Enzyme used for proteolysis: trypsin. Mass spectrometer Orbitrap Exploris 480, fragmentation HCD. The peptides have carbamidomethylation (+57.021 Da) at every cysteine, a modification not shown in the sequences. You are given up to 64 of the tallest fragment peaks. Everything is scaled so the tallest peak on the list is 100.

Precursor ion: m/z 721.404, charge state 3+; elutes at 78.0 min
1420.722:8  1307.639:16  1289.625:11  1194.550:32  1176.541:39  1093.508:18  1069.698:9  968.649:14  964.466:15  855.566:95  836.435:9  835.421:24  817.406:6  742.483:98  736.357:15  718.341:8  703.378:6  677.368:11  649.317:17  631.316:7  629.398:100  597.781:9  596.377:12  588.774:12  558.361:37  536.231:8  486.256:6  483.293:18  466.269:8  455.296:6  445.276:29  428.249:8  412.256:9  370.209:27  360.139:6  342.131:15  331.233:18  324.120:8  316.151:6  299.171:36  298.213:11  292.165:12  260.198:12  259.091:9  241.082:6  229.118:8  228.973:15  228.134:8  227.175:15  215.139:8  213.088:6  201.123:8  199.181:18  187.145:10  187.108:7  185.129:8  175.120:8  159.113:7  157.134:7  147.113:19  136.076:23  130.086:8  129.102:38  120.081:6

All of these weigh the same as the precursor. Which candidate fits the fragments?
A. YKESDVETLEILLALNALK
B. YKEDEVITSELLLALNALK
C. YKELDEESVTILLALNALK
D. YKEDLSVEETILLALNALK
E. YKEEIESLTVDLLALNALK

The peptide is YKEDLSVEETILLALNALK (D).

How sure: near certain, 99%
Annotated peaks: 129.102 -> y1-H2O, 130.086 -> y1-NH3, 136.076 -> imm. Y, 147.113 -> y1, 157.134 -> int(LA-CO), 159.113 -> int(SV-CO), 185.129 -> int(LA), 187.108 -> int(SV), 187.145 -> int(TI-CO), 199.181 -> int(IL-CO), 201.123 -> int(LS), 215.139 -> int(TI), 227.175 -> int(IL), 228.134 -> int(LN), 229.118 -> int(DL), 241.082 -> int(EE-H2O), 259.091 -> int(EE), 260.198 -> y2, 292.165 -> b2, 298.213 -> int(LLA), 299.171 -> int(ALN), 316.151 -> int(DLS), 331.233 -> y3, 342.131 -> int(EET-H2O), 360.139 -> int(EET), 370.209 -> int(ALNA), 412.256 -> int(LALN), 428.249 -> y4-NH3, 445.276 -> y4, 486.256 -> int(KEDL), 536.231 -> b4, 558.361 -> y5, 588.774 -> b10-H2O^2+, 597.781 -> b10^2+, 629.398 -> y6, 631.316 -> b5-H2O, 649.317 -> b5, 718.341 -> b6-H2O, 736.357 -> b6, 742.483 -> y7, 817.406 -> b7-H2O, 835.421 -> b7, 855.566 -> y8, 964.466 -> b8, 968.649 -> y9, 1069.698 -> y10, 1093.508 -> b9, 1176.541 -> b10-H2O, 1194.550 -> b10, 1289.625 -> b11-H2O, 1307.639 -> b11, 1420.722 -> b12